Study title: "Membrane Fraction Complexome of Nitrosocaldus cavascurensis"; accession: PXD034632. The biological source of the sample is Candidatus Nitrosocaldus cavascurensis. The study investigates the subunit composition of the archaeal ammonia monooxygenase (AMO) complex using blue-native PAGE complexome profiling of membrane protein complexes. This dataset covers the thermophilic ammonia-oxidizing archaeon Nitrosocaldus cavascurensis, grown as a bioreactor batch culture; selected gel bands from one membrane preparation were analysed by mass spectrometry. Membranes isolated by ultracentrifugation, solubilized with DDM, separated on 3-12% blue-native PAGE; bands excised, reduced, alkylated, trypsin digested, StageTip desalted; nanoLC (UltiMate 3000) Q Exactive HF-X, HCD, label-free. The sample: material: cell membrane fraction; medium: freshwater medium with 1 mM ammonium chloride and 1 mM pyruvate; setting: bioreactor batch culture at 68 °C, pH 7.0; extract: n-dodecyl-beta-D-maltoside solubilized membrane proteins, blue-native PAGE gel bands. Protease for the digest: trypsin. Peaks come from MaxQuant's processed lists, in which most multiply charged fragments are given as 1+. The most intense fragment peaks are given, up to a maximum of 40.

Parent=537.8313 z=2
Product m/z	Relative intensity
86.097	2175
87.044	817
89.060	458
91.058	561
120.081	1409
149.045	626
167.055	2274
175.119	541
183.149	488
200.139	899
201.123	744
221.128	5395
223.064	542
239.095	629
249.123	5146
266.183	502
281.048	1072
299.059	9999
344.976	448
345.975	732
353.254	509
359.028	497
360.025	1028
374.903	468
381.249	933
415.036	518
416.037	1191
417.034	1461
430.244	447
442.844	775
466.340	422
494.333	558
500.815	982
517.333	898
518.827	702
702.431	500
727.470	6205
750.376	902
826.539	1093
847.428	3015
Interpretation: TFVPIGLLSK
Assignment confidence: 50%
Alternatives: anything else (confidence 50%)
Neutral mass: 1073.648 Da
Matched peaks: 86.097 is imm. L/I; 120.081 is imm. F; 221.128 is a(2); 249.123 is b(2); 381.249 is internal-PIGL; 494.333 is internal-PIGLL; 517.333 is y(5); 727.470 is y(7); 826.539 is y(8)